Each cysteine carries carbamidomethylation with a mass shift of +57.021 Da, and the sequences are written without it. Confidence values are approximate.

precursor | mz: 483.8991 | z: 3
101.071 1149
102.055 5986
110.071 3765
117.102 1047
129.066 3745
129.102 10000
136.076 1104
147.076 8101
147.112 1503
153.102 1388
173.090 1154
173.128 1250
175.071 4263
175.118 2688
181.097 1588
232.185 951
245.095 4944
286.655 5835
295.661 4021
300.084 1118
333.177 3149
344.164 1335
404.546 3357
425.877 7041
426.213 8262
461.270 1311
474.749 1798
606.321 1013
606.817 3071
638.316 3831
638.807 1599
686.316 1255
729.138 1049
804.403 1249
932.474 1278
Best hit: SSPM(+15.99)VQVDEKGEK - 0.99
Mass error: -4.3 ppm
Explained intensity: 66%
Organism: Homo sapiens
Fragment annotation:
101.071 1149 <immonium Q>
102.055 5986 <immonium E>
110.071 3765 <?>
117.102 1047 <?>
129.066 3745 <?>
129.102 10000 <y1-H2O>
136.076 1104 <?>
147.076 8101 <a2>
147.112 1503 <y1>
153.102 1388 <?>
173.090 1154 <?>
173.128 1250 <?>
175.071 4263 <b2>
175.118 2688 <?>
181.097 1588 <?>
232.185 951 <?>
245.095 4944 <?>
286.655 5835 <y5-H2O++>
295.661 4021 <y5++>
300.084 1118 <?>
333.177 3149 <y3>
344.164 1335 <y6-H2O++>
404.546 3357 <?>
425.877 7041 <y11+++>
426.213 8262 <y11+++ iso1>
461.270 1311 <y4>
474.749 1798 <?>
606.321 1013 <?>
606.817 3071 <?>
638.316 3831 <y11++>
638.807 1599 <?>
686.316 1255 <int. PM(+15.99)VQVD>
729.138 1049 <?>
804.403 1249 <y7>
932.474 1278 <y8>

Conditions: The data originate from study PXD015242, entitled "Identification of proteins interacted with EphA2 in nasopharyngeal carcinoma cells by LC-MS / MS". This sample is of Homo sapiens origin. Sample conditions: strain: 5-8F nasopharyngeal carcinoma cell line; material: cell lysate; health: nasopharyngeal carcinoma; extract: anti-EphA2 co-immunoprecipitate, SDS-PAGE in-gel tryptic digest. The protein sample was treated with trypsin for digestion. The spectra come from Q Exactive, and fragmentation was by HCD.